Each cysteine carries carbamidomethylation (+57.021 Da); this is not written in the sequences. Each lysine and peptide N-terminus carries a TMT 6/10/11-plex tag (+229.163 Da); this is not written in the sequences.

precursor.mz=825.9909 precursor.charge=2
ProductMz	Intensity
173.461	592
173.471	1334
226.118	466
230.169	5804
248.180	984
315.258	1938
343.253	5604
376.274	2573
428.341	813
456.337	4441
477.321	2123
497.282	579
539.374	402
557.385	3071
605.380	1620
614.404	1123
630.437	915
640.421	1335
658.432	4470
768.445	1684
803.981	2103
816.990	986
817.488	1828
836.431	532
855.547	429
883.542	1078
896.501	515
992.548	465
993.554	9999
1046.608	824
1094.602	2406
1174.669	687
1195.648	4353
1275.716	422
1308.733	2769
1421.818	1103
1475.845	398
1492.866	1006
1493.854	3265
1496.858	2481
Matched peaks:
376.274 y1+ +K
477.321 y2+ +T
605.380 y3+ +Q
768.445 y4+ +Y
896.501 y5+ +Q
993.554 y6+ +P
497.282 y6++
1094.602 y7+ +T
1195.648 y8+ +T
1308.733 y9+ +I
343.253 b1+ +L
456.337 b2+ +I
557.385 b3+ +T
658.432 b4+ +T
883.542 b6+ +PQ
1046.608 b7+ +Y
1174.669 b8+ +Q
1275.716 b9+ +T
539.374 b3-H2O+
640.421 b4-H2O+
315.258 a1+
428.341 a2+
630.437 a4+
855.547 a6+
816.990 precursor-H2O++
817.488 precursor-NH3++
226.118 int PQ
230.169 intact tag
Putative IDs:
1) LITTPQYQTK (prob. 99%)
PTMs: only the fixed ones
Calculated monoisotopic mass: 1649.9758 Da
Matched intensity: 81%
Bond coverage: 9 of 9
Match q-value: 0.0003
Species: Chaetomium thermophilum
Precursor neutral mass: 1649.967 Da

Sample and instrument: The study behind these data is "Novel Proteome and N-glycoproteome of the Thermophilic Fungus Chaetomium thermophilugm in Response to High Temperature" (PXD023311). Source organism: Thermochaetoides thermophila. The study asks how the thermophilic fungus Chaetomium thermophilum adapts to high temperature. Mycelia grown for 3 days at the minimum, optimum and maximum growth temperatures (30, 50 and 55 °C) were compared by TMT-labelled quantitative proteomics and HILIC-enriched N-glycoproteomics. Recorded for this sample: strain: CGMCC 3.17990; material: mycelium; medium: CCM medium; time: 3 days growth; temperature: 30, 50 and 55 °C mixed in one TMT set; fraction: 6. enzyme=trypsin. Mass spectrometer: Q Exactive Plus. Fragmentation method: HCD.